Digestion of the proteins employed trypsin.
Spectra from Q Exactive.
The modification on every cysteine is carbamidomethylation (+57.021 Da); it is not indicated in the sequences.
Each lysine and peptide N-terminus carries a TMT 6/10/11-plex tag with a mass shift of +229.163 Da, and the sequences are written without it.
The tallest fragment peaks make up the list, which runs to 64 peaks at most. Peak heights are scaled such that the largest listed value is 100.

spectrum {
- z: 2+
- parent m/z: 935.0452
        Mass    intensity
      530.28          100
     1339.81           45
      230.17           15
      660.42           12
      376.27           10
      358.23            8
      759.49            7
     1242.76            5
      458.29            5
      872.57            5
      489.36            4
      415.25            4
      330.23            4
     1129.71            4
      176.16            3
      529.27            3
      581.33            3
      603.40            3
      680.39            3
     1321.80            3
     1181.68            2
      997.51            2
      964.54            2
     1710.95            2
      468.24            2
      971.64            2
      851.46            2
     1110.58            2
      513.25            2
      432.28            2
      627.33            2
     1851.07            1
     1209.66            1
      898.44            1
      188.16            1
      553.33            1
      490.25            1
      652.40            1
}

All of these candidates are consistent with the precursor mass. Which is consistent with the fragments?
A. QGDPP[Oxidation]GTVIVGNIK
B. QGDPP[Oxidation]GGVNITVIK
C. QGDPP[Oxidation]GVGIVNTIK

Select A (QGDPP[Oxidation]GTVIVGNIK). Matched b and y ion counts: 17 for A, 9 for B and 9 for C.

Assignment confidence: good
Peak identities:
y1: 376.27
y2: 489.36
y3: 603.40
y4: 660.42
y5: 759.49
y6: 872.57
y7: 971.64
y9: 1129.71
y10: 1242.76
y11: 1339.81
b1: 358.23
b2: 415.25
b3: 530.28
b4: 627.33
b7: 898.44
b8: 997.51
b10: 1209.66
y11-H2O: 1321.80
b3-NH3: 513.25
a1: 330.23
internal-PP[Oxidation]GTV: 468.24
internal-PP[Oxidation]GTVI: 581.33
cleaved tag: 230.17